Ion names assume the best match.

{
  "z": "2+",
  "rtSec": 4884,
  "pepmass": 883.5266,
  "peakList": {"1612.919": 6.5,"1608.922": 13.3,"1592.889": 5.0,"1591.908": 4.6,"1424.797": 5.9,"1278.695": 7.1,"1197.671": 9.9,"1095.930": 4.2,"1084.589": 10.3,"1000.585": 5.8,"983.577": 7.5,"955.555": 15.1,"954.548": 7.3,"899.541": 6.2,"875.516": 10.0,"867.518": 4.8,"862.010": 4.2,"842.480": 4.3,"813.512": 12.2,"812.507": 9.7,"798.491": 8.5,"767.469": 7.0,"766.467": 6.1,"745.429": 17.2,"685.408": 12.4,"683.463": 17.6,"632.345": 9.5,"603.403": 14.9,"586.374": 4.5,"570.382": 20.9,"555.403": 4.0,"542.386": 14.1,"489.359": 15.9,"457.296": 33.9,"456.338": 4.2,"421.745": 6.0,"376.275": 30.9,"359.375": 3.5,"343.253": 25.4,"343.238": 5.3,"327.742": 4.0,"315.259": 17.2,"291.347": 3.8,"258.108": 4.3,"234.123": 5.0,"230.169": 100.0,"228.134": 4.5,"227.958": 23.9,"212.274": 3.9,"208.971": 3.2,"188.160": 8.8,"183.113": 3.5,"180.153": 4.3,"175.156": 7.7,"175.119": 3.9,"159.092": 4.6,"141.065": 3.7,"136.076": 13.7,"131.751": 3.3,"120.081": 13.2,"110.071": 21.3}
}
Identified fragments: intact tag 230.169, b2 457.296, y1 376.275, b1 343.253, b3 570.382, b4 683.463, a1 315.259, y2 489.359, y3 603.403, a3 542.386, immonium Y 136.076, b5 812.507, y6 954.548, b6 899.541, y4 766.467, b7 1000.585, y5 867.518, y3-NH3 586.374
Top candidate: [+229.1629]-INLLESTYNLK[+229.1629]
Reliability: 99%
PTMs: a TMT 6/10/11-plex tag on the N-terminus and a TMT 6/10/11-plex tag on K11; Molecular formula: C75[13C]8H138N16[15N]2O23; Calculated monoisotopic mass: 1765.0391 Da; Matched intensity: 52%; Bonds covered: 10 of 10; Observed mass: 1765.039 Da; Residues the ladder does not order: none

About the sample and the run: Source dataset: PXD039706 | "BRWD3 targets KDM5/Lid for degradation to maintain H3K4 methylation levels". Sample organism: Drosophila melanogaster. The sample: material: embryos; time: 18-24 h after egg laying; extract: anti-HA immunoprecipitation; mixed conditions: BRWD3-HA IP and Oregon-R control IP, 3 replicates each. The peptides result from digestion with trypsin. How were the spectra acquired? On Orbitrap Fusion, using HCD.